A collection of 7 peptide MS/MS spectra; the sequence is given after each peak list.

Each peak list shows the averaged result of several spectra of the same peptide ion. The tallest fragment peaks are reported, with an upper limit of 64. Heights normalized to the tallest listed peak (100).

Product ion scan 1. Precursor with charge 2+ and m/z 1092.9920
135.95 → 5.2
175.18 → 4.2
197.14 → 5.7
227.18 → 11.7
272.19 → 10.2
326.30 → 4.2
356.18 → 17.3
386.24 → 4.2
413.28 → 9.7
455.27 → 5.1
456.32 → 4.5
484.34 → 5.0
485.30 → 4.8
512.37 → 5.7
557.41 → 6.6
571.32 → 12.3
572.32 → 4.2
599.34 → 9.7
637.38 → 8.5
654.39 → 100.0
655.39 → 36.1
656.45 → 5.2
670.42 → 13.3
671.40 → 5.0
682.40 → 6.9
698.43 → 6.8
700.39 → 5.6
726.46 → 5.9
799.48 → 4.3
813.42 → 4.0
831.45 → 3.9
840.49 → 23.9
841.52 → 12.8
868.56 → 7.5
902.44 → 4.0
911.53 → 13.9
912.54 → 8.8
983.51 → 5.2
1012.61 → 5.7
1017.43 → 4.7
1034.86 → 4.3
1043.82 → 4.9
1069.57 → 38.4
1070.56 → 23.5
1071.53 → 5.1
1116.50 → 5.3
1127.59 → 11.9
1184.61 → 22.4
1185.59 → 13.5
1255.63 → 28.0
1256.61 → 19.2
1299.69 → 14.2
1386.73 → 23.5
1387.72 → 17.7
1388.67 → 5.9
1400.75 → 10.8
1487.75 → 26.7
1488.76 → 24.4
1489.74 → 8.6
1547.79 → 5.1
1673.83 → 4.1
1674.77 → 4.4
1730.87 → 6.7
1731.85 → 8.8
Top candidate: VPEEGWTMADGTAWPGNNPR
Probability correct: 99%
Not ruled out: none
Annotation:
ion	m/z
y1	175.18
y2	272.19
y3	386.24
y5	557.41
y6	654.39
y7	840.49
y8	911.53
y9	1012.61
y10	1069.57
y11	1184.61
y12	1255.63
y13	1386.73
y14	1487.75
y15	1673.83
y16	1730.87
b2	197.14
b3	326.30
b4	455.27
b5	512.37
b6	698.43
b7	799.48
b10	1116.50
y6-NH3	637.38
b9-H2O	983.51
a5	484.34
a6	670.42
a8	902.44
y6 isotope	655.39
y7 isotope	841.52
y10 isotope	1070.56
y11 isotope	1185.59
y13 isotope	1387.72
y14 isotope	1488.76
y15 isotope	1674.77
y16 isotope	1731.85

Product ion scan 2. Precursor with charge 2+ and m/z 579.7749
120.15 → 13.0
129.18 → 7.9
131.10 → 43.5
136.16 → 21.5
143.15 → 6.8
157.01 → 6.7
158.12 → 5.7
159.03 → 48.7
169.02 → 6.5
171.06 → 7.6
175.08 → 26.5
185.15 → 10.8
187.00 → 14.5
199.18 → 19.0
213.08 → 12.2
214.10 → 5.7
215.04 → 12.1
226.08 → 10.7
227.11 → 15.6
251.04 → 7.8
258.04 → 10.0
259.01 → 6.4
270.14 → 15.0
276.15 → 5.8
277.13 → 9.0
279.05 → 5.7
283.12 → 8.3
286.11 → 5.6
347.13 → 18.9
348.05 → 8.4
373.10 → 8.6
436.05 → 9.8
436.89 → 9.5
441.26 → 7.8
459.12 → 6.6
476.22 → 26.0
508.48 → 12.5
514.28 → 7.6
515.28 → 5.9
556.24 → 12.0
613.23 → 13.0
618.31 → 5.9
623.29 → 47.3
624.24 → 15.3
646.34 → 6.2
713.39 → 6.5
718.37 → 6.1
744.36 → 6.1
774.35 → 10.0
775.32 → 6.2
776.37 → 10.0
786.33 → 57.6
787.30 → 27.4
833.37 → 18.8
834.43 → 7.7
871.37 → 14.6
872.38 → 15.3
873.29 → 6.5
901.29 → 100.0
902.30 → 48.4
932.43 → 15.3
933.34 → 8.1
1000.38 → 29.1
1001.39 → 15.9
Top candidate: SAVDYFEATR
Probability correct: 99%
Not ruled out: none
Annotation:
ion	m/z
y1	175.08
y2	276.15
y3	347.13
y4	476.22
y5	623.29
y6	786.33
y7	901.29
y8	1000.38
b2	159.03
b3	258.04
b4	373.10
y1-H2O	157.01
y4-NH3	459.12
a2	131.10
immonium F	120.15
immonium Y	136.16
y5 isotope	624.24
y6 isotope	787.30
y7 isotope	902.30
y8 isotope	1001.39

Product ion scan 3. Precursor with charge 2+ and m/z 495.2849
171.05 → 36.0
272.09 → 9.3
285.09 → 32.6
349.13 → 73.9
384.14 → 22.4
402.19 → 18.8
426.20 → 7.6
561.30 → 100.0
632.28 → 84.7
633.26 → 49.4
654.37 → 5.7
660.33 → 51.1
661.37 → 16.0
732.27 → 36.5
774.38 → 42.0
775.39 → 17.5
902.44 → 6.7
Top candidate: SGANVVLTTK
Probability correct: 99%
Not ruled out: none
Annotation:
ion	m/z
y3	349.13
y5	561.30
y6	660.33
y7	774.38
y9	902.44
y5-H2O++	272.09
y6 isotope	661.37
y7 isotope	775.39

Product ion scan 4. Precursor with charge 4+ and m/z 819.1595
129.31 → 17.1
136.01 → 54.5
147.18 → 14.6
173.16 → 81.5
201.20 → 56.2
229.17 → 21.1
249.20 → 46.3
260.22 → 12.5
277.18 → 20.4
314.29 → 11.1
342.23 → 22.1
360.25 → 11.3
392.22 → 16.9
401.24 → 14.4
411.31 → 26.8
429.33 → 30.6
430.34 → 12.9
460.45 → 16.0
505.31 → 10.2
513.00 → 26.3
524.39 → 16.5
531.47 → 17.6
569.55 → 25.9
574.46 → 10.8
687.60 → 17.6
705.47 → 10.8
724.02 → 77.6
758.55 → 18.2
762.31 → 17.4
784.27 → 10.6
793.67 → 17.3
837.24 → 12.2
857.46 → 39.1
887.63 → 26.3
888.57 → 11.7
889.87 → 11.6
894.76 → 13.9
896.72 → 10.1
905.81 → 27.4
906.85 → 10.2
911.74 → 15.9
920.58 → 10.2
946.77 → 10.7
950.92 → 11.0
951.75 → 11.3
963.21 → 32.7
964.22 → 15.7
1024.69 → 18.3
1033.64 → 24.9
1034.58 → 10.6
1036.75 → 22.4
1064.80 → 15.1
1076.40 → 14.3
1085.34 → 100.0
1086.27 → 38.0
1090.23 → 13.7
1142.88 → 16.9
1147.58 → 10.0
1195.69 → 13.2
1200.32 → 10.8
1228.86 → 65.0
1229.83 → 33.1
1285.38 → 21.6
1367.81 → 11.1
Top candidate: SLLDLYIGDDPFDENAKDDIHENIASILK
Probability correct: 99%
Not ruled out: none
Annotation:
ion	m/z
y1	147.18
y2	260.22
y4	460.45
y5	531.47
y7	758.55
y8	887.63
y9	1024.69
y9++	513.00
y10++	569.55
y12	1367.81
y14++	784.27
y17++	963.21
y18++	1036.75
y19++	1085.34
y19+++	724.02
y20++	1142.88
y20+++	762.31
y21++	1200.32
y22++	1228.86
y23++	1285.38
y23+++	857.46
y24+++	911.74
b2	201.20
b3	314.29
b4	429.33
b6	705.47
b16++	889.87
y16-H2O++	896.72
b4-H2O	411.31
b5-H2O	524.39
a2	173.16
immonium Y	136.01
y8 isotope	888.57

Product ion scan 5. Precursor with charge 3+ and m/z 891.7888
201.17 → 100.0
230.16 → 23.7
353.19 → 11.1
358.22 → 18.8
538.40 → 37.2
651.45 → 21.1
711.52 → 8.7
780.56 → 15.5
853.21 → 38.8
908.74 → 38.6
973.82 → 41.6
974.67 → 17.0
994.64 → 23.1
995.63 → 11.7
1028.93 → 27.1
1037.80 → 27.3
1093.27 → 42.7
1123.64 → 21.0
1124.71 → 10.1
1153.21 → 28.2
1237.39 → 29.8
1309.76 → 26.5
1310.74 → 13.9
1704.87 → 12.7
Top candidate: SIAVTQQLQGSNHWETLELYLDK
Probability correct: 90%
Not ruled out: none
Annotation:
ion	m/z
y4	538.40
y5	651.45
y6	780.56
y8	994.64
y9	1123.64
y10	1309.76
y14	1704.87
y14++	853.21
y16++	973.82
y17++	1037.80
y21++	1237.39
b2	201.17
y3-NH3	358.22
b4-H2O	353.19
b7-NH3	711.52
y17-H2O++ or y17-NH3++	1028.93
y8 isotope	995.63
y9 isotope	1124.71
y10 isotope	1310.74

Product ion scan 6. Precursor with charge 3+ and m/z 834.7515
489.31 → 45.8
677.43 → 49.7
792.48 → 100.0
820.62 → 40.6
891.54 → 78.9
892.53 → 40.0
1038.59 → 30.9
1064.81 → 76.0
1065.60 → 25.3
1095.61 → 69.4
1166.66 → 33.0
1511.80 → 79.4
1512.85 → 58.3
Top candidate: SSLSPDLYKPTFAGFVDADISSGK
Probability correct: 90%
Not ruled out: none
Annotation:
ion	m/z
y7	677.43
y8	792.48
y9	891.54
y10	1038.59
y11	1095.61
y12	1166.66
y15	1511.80
y16++	820.62
y20++	1064.81
y9 isotope	892.53
y15 isotope	1512.85

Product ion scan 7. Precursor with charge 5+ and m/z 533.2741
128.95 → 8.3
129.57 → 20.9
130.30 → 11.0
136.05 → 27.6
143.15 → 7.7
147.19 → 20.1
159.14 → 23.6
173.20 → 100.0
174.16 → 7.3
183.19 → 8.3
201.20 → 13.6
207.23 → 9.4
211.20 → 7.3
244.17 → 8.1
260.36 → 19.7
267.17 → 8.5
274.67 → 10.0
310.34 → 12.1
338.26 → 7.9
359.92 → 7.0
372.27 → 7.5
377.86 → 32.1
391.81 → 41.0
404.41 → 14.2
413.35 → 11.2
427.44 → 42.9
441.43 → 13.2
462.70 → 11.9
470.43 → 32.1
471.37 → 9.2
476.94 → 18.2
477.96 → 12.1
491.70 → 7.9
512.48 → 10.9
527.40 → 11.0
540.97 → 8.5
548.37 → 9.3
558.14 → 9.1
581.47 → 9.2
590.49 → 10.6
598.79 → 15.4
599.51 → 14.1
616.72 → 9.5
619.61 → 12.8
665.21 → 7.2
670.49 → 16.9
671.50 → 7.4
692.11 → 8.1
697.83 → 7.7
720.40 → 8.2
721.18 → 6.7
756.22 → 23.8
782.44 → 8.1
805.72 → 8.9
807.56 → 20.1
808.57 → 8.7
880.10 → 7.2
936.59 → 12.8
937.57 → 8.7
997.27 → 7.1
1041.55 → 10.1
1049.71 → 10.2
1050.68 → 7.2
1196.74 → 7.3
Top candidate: TVAYHESGHAVAGWFLEHAEPLLK
Probability correct: 99%
Not ruled out: none
Annotation:
ion	m/z
y1	147.19
y2	260.36
y4	470.43
y5	599.51
y6	670.49
y7	807.56
y7++	404.41
y8	936.59
y9	1049.71
y10	1196.74
y12++	720.40
y13++	756.22
y14++	805.72
y19+++	697.83
b2	201.20
b9++	491.70
b10++	527.40
b18++	997.27
b18+++	665.21
y5-H2O	581.47
b2-H2O	183.19
a2	173.20
a3	244.17
y11++ or y19-H2O+++	692.11
immonium Y	136.05
immonium W	159.14
y4 isotope	471.37
y6 isotope	671.50
y7 isotope	808.57
y8 isotope	937.57
y9 isotope	1050.68

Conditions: The sample was obtained from Zea mays. MS2 fragmentation method: HCD. The fragment scans are low resolution (about ±0.5 m/z).